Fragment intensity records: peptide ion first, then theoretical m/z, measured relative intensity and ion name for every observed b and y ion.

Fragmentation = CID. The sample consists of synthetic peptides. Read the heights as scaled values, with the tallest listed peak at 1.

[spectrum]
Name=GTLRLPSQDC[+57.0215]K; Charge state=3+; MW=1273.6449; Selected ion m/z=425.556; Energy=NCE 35
Ion m/z   Relative  Ion
-----------------------------
159.076   0.17      b2
214.634   0.02      b4++
271.176   0.05      b5++
275.618   0.02      y4++
307.143   0.29      y2
319.703   0.08      b6++
363.219   0.11      b7++
367.661   0.17      y6++
484.762   0.12      b9++
502.253   0.25      y8++
541.346   0.11      b5
550.229   0.66      y4
558.795   1.00      y9++
637.261   0.05      y5
638.398   0.02      b6
734.314   0.03      y6

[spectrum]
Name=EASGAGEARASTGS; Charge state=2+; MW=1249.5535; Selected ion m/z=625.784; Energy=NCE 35
Ion m/z   Relative  Ion
-----------------------------
201.087   0.02      b2
264.119   0.10      y3
288.119   0.02      b3
345.140   0.02      b4
351.151   0.06      y4
416.178   0.11      b5
418.199   0.01      y9++
422.188   0.07      y5
453.717   0.02      y10++
473.199   0.08      b6
482.228   0.05      y11++
494.228   0.03      b11++
525.744   0.37      y12++
544.752   0.17      b12++
561.263   0.02      y13++
573.263   0.23      b13++
578.289   0.27      y6
602.242   0.09      b7
649.326   0.55      y7
673.279   0.07      b8
778.369   0.17      y8
829.380   0.16      b9
835.390   1.00      y9
900.417   0.14      b10
906.428   0.11      y10
963.449   0.16      y11
987.449   0.26      b11
1050.481  0.12      y12
1088.497  0.04      b12

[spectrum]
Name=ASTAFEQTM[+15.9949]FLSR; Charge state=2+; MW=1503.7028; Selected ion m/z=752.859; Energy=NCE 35
Ion m/z   Relative  Ion
-----------------------------
260.124   0.01      b3
262.151   0.40      y2
331.161   0.12      b4
375.235   0.22      y3
449.726   0.02      y7++
478.230   0.18      b5
514.247   0.01      y8++
522.303   0.61      y4
587.782   0.12      y9++
607.272   0.18      b6
623.300   0.10      y10++
669.339   0.41      y5
673.824   0.24      y11++
717.340   0.18      y12++
735.331   0.65      b7
770.387   0.59      y6
836.378   0.15      b8
898.445   0.60      y7
983.414   0.26      b9
1027.488  1.00      y8
1130.482  0.15      b10
1174.556  0.66      y9
1243.566  0.48      b11
1245.593  0.14      y10
1330.598  0.14      b12

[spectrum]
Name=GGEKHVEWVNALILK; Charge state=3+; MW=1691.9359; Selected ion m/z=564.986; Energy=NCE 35
Ion m/z   Relative  Ion
-----------------------------
186.598   0.02      b4++
187.144   0.02      y3++
244.093   0.04      b3
260.197   0.09      y2
304.661   0.06      b6++
336.226   0.03      y6++
369.182   0.51      b7++
372.188   0.01      b4
373.281   0.11      y3
385.760   0.04      y7++
462.222   0.68      b8++
478.800   0.37      y8++
486.365   0.17      y4
509.247   0.15      b5
511.756   0.68      b9++
543.321   0.21      y9++
557.402   0.19      y5
592.856   0.05      y10++
604.296   0.14      b11++
608.315   0.18      b6
660.838   0.21      b12++
661.385   0.18      y11++
671.445   1.00      y6
717.380   0.41      b13++
725.432   0.12      y12++
737.358   0.33      b7
770.513   0.43      y7
773.922   0.22      b14++
789.954   0.12      y13++
818.464   0.04      y14++
923.437   0.07      b8
956.593   0.46      y8
1022.505  0.04      b9
1085.635  0.03      y9
1136.548  0.02      b10

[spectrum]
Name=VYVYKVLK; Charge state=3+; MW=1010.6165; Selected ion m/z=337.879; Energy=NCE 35
Ion m/z   Relative  Ion
-----------------------------
147.113   0.03      y1
180.136   0.01      y3++
244.184   0.01      y4++
260.197   0.03      y2
263.139   0.22      b2
325.715   0.05      y5++
327.186   0.02      b5++
359.265   0.04      y3
362.207   0.02      b3
375.250   1.00      y6++
433.263   0.01      b7++
456.781   0.97      y7++
487.360   0.04      y4
650.424   0.06      y5

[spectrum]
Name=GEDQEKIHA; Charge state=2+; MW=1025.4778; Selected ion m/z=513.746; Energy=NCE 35
Ion m/z   Relative  Ion
-----------------------------
187.071   0.12      b2
227.114   0.17      y2
302.098   0.09      b3
340.198   0.10      y3
363.201   0.09      y6++
420.714   0.69      y7++
430.157   0.01      b4
468.293   0.26      y4
469.222   1.00      b8++
485.235   0.06      y8++
559.199   0.07      b5
597.336   0.10      y5
687.294   0.03      b6
725.394   0.01      y6
800.378   0.27      b7
840.421   0.15      y7

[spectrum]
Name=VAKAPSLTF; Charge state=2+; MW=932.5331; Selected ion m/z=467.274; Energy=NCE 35
Ion m/z   Relative  Ion
-----------------------------
166.086   0.65      y1
171.113   0.20      b2
267.134   0.50      y2
277.668   0.03      b6++
299.208   0.12      b3
334.211   0.03      b7++
370.245   0.30      b4
380.218   0.02      y3
382.221   0.01      y7++
384.734   1.00      b8++
417.740   0.04      y8++
554.330   0.03      b6
564.303   0.22      y5
635.340   0.25      y6
667.414   0.58      b7
763.435   0.85      y7
768.461   0.94      b8
834.472   0.15      y8